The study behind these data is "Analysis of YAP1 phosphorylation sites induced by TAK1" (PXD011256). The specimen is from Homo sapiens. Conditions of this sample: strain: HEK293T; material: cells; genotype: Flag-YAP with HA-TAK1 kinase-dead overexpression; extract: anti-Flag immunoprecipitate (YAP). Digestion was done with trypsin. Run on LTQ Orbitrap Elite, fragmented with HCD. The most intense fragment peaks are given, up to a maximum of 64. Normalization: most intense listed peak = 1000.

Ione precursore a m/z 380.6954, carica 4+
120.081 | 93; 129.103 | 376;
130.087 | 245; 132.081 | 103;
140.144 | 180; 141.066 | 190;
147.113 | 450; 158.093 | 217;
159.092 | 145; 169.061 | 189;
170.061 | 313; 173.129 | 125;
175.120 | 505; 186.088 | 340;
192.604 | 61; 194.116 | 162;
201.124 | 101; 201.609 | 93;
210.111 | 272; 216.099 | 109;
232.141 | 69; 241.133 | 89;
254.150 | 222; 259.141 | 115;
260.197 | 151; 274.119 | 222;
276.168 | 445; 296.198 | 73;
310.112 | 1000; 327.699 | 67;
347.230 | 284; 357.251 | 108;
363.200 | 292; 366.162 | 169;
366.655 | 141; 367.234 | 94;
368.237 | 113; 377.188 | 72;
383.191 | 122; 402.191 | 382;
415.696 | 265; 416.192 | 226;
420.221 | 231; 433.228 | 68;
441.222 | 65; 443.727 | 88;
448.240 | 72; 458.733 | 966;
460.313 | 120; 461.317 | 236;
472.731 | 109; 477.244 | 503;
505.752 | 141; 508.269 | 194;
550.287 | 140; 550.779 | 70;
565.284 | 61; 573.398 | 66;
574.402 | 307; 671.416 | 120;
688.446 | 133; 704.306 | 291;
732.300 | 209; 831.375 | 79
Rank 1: SQIHDIVLVGGSTR + a calcium ion in place of two protons (+37.947 Da) (site open)
Assignment confidence: probable
Protein's organism: Homo sapiens
Marked peaks:
158.093,y1-NH3
175.120,y1
201.609,y4-H2O^2+
216.099,b2
259.141,y2-NH3
276.168,y2
310.112,b5^2+
363.200,y3
366.655,b6^2+
416.192,b7^2+
420.221,y4
472.731,b8^2+
477.244,y5
550.779,b10^2+
704.306,a6
732.300,b6
831.375,b7